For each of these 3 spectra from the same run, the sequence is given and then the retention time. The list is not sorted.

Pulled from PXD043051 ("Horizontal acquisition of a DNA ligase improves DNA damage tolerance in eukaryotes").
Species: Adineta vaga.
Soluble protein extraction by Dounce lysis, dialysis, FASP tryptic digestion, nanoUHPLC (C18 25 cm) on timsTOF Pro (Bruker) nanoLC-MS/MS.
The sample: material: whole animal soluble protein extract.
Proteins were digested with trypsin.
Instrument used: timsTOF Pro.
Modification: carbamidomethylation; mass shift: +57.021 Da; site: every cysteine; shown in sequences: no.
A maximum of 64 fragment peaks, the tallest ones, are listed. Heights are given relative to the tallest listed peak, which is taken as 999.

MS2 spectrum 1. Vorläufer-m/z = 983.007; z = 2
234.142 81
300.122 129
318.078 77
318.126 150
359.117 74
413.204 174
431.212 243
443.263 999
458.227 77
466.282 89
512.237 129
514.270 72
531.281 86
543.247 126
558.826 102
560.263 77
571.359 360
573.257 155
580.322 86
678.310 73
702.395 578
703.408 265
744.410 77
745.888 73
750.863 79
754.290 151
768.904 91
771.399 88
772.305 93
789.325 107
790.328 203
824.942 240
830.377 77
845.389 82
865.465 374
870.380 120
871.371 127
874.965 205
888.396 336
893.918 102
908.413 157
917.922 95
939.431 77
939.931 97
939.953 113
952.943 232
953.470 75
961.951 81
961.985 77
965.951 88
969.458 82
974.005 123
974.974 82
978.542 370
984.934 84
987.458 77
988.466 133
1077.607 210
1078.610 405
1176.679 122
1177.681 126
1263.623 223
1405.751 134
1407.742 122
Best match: SETLENDVVLYMKPAQK (prob. 0.99)
Ions assigned: 443.26 y4 | 571.36 y5 | 702.40 y6 | 865.47 y7 | 978.54 y8 | 1077.61 y9 | 1176.68 y10 | 1405.75 y12 | 874.97 y15^2+ | 318.13 b3 | 431.21 b4 | 560.26 b5 | 789.33 b7 | 888.40 b8 | 987.46 b9 | 1263.62 b11 | 580.32 y10-17^2+ | 300.12 b3-18 | 413.20 b4-18 | 772.31 b7-17 | 870.38 b8-18 | 871.37 b8-17 | 969.46 b9-18 | 974.01 precursor-18^2+ | 359.12 int. END | 458.23 int. TLEN | 1177.68 y10 M+1
Retention time: 55.7 min

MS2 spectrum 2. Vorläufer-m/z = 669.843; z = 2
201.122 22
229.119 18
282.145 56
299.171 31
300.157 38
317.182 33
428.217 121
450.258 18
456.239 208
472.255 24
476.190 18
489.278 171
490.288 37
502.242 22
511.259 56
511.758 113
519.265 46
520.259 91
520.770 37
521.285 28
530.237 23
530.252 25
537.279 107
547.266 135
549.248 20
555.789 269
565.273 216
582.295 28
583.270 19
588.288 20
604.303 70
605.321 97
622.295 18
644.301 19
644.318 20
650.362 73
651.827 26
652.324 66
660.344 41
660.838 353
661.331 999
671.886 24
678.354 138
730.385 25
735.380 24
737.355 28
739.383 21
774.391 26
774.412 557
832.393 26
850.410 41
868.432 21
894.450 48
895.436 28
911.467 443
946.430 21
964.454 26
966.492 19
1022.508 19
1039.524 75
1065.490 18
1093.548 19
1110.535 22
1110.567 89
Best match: EVAQHLGDNTVR (prob. 0.99)
Ions assigned: 489.28 y4 | 604.30 y5 | 661.33 y6 | 774.41 y7 | 911.47 y8 | 456.24 y8^2+ | 1039.52 y9 | 520.26 y9^2+ | 1110.57 y10 | 555.79 y10^2+ | 605.32 y11^2+ | 229.12 b2 | 300.16 b3 | 428.22 b4 | 565.27 b5 | 678.35 b6 | 735.38 b7 | 850.41 b8 | 964.45 b9 | 1065.49 b10 | 472.26 y4-17 | 644.30 y6-17 | 894.45 y8-17 | 1022.51 y9-17 | 511.26 y9-18^2+ | 511.76 y9-17^2+ | 1093.55 y10-17 | 282.15 b3-18 | 547.27 b5-18 | 660.34 b6-18 | 832.39 b8-18 | 946.43 b9-18 | 201.12 a2 | 537.28 a5 | 650.36 a6 | 660.84 precursor-18^2+ | 299.17 int. VAQ
Retention time: 58.0 min

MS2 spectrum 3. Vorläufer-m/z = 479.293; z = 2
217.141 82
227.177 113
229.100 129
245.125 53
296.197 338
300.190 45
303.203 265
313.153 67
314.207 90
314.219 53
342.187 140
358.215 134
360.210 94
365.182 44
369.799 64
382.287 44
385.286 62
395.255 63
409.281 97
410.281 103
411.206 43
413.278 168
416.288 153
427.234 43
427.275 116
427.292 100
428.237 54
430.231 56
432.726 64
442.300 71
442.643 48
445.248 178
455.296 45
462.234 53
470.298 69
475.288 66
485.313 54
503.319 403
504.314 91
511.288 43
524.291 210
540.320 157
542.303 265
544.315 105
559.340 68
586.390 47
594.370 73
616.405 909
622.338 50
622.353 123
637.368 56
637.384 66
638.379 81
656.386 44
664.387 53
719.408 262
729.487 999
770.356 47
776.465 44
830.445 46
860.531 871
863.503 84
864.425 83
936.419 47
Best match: PMILSLVGK (prob. 0.99)
Ions assigned: 303.20 y3 | 416.29 y4 | 503.32 y5 | 616.41 y6 | 729.49 y7 | 860.53 y8 | 229.10 b2 | 342.19 b3 | 542.30 b5 | 485.31 y5-18 | 300.19 y6-17^2+ | 524.29 b5-18 | 227.18 int. IL | 296.20 int. ILS-18 | 314.21 int. ILS | 358.22 int. MIL | 413.28 int. LSLV | 427.29 int. ILSL | 445.25 int. MILS
Retention time: 56.6 min